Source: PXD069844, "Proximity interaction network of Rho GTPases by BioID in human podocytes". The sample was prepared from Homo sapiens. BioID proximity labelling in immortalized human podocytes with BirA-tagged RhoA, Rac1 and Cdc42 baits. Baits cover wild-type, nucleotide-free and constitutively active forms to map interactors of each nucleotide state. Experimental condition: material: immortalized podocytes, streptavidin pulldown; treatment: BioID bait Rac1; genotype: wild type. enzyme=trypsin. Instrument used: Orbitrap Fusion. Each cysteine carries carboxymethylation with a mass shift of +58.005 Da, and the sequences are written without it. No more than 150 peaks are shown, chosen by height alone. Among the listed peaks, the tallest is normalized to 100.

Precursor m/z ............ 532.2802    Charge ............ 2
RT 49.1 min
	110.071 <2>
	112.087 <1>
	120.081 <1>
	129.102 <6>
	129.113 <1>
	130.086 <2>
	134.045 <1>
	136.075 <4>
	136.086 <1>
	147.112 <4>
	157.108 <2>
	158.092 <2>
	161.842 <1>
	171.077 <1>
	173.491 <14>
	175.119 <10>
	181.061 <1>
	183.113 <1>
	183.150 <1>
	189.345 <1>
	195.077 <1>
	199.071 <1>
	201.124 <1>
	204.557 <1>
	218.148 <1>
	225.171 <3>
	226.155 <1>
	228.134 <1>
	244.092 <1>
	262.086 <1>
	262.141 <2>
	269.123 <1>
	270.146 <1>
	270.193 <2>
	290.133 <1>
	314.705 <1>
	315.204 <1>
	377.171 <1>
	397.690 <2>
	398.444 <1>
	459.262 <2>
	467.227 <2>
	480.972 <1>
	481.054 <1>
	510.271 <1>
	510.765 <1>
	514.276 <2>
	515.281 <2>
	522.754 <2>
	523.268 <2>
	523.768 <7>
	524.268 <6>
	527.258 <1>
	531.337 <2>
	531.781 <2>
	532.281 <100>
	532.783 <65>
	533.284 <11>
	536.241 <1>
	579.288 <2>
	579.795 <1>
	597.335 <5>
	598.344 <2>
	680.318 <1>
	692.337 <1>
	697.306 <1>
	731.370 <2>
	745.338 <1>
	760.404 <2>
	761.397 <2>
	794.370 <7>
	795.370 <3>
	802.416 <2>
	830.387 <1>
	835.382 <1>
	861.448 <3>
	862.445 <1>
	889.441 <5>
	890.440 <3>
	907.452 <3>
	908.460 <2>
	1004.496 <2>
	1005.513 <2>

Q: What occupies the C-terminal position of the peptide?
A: R = arginine.

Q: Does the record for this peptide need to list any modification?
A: No modifications to list.

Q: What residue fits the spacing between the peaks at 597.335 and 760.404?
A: A residue mass of 163.063, that of tyrosine (Y), matches the observed gap of 163.069.

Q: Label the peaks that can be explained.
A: 175.119 -> y1+, 467.227 -> y3+, 697.306 -> y5+, 794.370 -> y6+, 397.690 -> y6++, 907.452 -> y7+, 270.193 -> b2+, 597.335 -> b5+, 760.404 -> b6+, 889.441 -> b7+, 157.108 -> y1-H2O+, 158.092 -> y1-NH3+, 129.113 -> a1+, 861.448 -> a7+, 523.268 -> precursor-H2O++, 523.768 -> precursor-NH3++, 532.281 -> precursor++, 112.087 -> immonium R-NH3, 136.075 -> immonium Y, 524.268 -> precursor-NH3++ 13C, 532.783 -> precursor++ 13C, 533.284 -> precursor++ 13C2, 795.370 -> y6+ 13C, 862.445 -> a7+ 13C, 890.440 -> b7+ 13C, 908.460 -> y7+ 13C

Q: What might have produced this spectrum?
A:
1) RLPTEYER - 99%